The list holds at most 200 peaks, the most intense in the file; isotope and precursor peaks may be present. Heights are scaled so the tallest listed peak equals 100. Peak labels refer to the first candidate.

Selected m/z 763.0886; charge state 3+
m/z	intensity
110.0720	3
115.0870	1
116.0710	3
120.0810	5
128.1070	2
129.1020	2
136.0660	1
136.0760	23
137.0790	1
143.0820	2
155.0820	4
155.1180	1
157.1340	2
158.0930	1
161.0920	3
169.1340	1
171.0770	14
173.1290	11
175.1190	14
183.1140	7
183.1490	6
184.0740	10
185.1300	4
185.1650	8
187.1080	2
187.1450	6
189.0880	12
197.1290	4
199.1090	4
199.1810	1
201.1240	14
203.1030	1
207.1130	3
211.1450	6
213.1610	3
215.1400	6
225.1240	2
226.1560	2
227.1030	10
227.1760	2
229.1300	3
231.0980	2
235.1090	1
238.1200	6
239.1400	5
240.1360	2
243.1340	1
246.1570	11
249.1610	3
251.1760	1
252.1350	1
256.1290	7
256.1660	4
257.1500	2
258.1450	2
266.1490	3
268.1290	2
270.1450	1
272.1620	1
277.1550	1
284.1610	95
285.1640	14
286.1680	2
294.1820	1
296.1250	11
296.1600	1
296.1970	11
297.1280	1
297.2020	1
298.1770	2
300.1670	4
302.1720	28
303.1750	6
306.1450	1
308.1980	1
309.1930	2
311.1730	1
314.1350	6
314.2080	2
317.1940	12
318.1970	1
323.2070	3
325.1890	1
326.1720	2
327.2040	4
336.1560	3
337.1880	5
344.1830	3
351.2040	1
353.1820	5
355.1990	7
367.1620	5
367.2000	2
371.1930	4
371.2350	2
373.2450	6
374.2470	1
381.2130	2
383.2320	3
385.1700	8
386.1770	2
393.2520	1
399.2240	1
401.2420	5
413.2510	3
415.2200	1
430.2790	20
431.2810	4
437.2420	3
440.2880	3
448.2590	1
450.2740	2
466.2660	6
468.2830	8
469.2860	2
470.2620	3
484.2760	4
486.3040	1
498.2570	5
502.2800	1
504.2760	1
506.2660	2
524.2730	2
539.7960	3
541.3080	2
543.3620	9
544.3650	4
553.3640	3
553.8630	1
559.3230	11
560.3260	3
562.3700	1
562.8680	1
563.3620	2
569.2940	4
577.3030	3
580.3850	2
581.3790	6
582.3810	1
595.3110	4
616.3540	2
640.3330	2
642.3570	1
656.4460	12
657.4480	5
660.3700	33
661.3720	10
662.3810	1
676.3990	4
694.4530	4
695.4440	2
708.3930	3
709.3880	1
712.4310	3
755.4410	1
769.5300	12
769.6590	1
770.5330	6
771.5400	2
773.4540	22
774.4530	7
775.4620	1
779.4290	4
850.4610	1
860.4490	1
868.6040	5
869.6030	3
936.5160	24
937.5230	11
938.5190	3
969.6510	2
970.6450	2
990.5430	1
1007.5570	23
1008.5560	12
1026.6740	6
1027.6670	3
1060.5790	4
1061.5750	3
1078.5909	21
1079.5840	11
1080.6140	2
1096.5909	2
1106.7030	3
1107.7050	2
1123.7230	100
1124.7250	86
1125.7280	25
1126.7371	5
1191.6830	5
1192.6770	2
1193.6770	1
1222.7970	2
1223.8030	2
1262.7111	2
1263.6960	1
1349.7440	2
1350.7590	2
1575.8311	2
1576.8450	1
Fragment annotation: 136.0760 immonium Y; 137.0790 immonium Y 13C; 158.0930 y_1-NH3; 173.1290 a_2; 175.1190 y_1; 183.1140 b_2-H2O; 201.1240 b_2; 229.1300 y_2-NH3; 246.1570 y_2; 256.1660 int AIA; 272.1620 int SAI; 284.1610 int TIS-H2O; 285.1640 int TIS-H2O 13C; 286.1680 int TIS-H2O 13C2; 296.1250 int PES-H2O; 296.1970 b_3-H2O; 297.1280 int PES-H2O 13C; 297.2020 b_3-H2O 13C; 300.1670 y_3-NH3; 302.1720 int TIS; 303.1750 int TIS 13C; 306.1450 int AAY; 308.1980 int PLP; 314.1350 int PES; 314.2080 b_3; 317.1940 y_3; 318.1970 y_3 13C; 326.1720 int LTE-H2O; 327.2040 int AIAA; 344.1830 int LTE; 373.2450 a_4; 374.2470 a_4 13C; 383.2320 b_4-H2O; 385.1700 int PESA; 386.1770 int PESA 13C; 399.2240 int ISTP; 401.2420 b_4; 413.2510 y_4-NH3; 415.2200 int TELA; 430.2790 y_4; 431.2810 y_4 13C; 437.2420 int PLPE; 484.2760 b_5-H2O; 498.2570 int PESAI; 504.2760 y_9++; 524.2730 int PLPES; 539.7960 y_10++; 541.3080 y_5-H2O; 559.3230 y_5; 560.3260 y_5 13C; 569.2940 int PESAIA; 595.3110 int PLPESA; 642.3570 y_6-H2O; 660.3700 y_6; 661.3720 y_6 13C; 662.3810 y_6 13C2; 712.4310 b_7; 755.4410 y_7-H2O; 773.4540 y_7; 774.4530 y_7 13C; 775.4620 y_7 13C2; 779.4290 y_15-H2O++; 936.5160 y_8; 937.5230 y_8 13C; 938.5190 y_8 13C2; 1007.5570 y_9; 1008.5560 y_9 13C; 1060.5790 y_10-H2O; 1061.5750 y_10-H2O 13C; 1078.5909 y_10; 1096.5909 b_11; 1191.6830 y_11; 1192.6770 y_11 13C; 1193.6770 y_11 13C2; 1262.7111 y_12; 1349.7440 y_13; 1350.7590 y_13 13C; 1575.8311 y_15; 1576.8450 y_15 13C
Interpretation: VTISTPLPESAIAAYLTELAAR - 99%
Modifications: none; Formula: C103H171N25O33; Calculated monoisotopic mass: 2286.2471 Da; Precursor mass error: -1.4 ppm; Matched intensity: 49%; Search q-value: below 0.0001; Protein match: Molybdopterin binding domain-containing protein (NCU08824, Q7S8Z1); Location: 211-232; Species: Neurospora crassa; Precursor neutral mass: 2286.244 Da

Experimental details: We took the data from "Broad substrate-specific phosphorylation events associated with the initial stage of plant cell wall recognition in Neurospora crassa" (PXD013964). The sample is from Neurospora crassa. Recorded for this sample: strain: FGSC 2489; genotype: wild type; medium: Vogel's salts, pre-grown on 2% sucrose; treatment: cellobiose; dose: 0.5%; time: 2 minute. Digestion was done with trypsin. Source instrument: Q Exactive.